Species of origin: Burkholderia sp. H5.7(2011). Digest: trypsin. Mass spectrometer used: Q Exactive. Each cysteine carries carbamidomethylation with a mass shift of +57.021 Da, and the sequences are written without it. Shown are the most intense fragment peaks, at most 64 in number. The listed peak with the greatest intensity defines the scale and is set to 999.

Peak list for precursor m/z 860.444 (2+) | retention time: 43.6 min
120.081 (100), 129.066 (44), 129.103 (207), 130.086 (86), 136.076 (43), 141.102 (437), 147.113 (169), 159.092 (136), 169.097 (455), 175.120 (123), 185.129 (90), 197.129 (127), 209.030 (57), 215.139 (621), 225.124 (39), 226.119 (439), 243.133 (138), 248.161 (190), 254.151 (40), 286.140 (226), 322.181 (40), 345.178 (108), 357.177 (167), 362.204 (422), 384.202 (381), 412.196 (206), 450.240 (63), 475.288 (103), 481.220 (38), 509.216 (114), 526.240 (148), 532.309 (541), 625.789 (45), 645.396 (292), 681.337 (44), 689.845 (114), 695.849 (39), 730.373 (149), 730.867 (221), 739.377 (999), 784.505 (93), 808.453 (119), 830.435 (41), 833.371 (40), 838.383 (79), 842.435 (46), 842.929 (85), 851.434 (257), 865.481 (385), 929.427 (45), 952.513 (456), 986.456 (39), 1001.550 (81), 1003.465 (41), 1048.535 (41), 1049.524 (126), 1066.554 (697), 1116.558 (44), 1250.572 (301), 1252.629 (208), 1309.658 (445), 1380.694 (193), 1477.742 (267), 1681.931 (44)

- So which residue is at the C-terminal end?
  Lysine, K.

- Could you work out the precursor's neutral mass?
  1718.873 Da. Working: subtract the proton mass 1.00728 from the m/z, then multiply by 2.

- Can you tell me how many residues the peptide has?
  A total of 16 residues.

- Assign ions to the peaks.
  739.377 y14++; 1066.554 y10; 215.139 a2; 532.309 y5; 952.513 y9; 169.097 internal-PA; 1309.658 y12; 226.119 internal-PAG; 141.102 internal-PA-CO; 362.204 y3; 865.481 y8; 645.396 y6; 1477.742 y14; 851.434 precursor-H2O++; 730.867 y14-NH3++; 1252.629 y11; 129.103 y1-H2O; 412.196 internal-PAGW; 1380.694 y13; 248.161 y2; 147.113 y1; 730.373 y14-H2O++; 526.240 internal-PAGWN; 243.133 b2; 159.092 W immonium; 1049.524 y10-NH3; 808.453 y7; 345.178 y3-NH3; 475.288 y4; 130.086 y1-NH3; 838.383 b8-NH3; 450.240 b5-H2O; 129.066 internal-AG; 136.076 Y immonium; 1048.535 y10-H2O; 322.181 b3-H2O; 225.124 b2-H2O

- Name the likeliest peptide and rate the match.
  EIPAGWNSGYLGINTK, 99%

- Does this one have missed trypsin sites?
  No site was missed.

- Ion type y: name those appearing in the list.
  y1, y2, y3, y4, y5, y6, y7, y8, y9, y10, y11, y12, y13 and y14.